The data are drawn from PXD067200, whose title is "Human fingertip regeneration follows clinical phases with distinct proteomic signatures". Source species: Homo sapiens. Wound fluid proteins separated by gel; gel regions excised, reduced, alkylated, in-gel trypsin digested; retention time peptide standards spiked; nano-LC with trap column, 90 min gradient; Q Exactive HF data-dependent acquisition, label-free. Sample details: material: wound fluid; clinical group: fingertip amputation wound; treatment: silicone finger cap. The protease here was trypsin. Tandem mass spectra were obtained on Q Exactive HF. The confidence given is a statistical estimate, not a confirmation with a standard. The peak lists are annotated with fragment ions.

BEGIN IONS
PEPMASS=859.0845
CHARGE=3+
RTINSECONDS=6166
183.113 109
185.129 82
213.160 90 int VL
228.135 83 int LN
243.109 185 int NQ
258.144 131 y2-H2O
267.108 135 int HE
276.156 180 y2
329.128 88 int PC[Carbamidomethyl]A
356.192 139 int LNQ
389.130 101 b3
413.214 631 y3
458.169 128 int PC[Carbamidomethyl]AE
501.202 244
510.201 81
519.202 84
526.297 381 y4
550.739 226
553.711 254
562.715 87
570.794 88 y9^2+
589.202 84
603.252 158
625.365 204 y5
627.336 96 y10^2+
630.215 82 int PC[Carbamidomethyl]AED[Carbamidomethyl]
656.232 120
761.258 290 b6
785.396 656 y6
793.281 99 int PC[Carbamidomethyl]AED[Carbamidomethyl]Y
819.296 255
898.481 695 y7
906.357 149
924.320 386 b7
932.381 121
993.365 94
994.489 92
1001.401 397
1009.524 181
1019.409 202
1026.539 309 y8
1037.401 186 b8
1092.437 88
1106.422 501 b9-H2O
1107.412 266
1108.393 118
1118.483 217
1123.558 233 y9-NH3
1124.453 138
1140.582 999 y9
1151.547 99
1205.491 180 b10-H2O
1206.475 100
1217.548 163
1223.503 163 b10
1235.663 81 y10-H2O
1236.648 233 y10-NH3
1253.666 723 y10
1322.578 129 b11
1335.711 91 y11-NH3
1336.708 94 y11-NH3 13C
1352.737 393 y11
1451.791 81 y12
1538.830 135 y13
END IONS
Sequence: MPC[Carbamidomethyl]AED[Carbamidomethyl]YLSVVLNQLC[Carbamidomethyl]VLHEK - possible, 40%; MPC[Carbamidomethyl]AE[Carbamidomethyl]DYLSVVLNQLC[Carbamidomethyl]VLHEK - unlikely, 15%; M[Carbamidomethyl]PC[Carbamidomethyl]AEDYLSVVLNQLC[Carbamidomethyl]VLHEK - unlikely, 10%; PMC[Carbamidomethyl]AED[Carbamidomethyl]YLSVVLNQLC[Carbamidomethyl]VLHEK - unlikely, 5%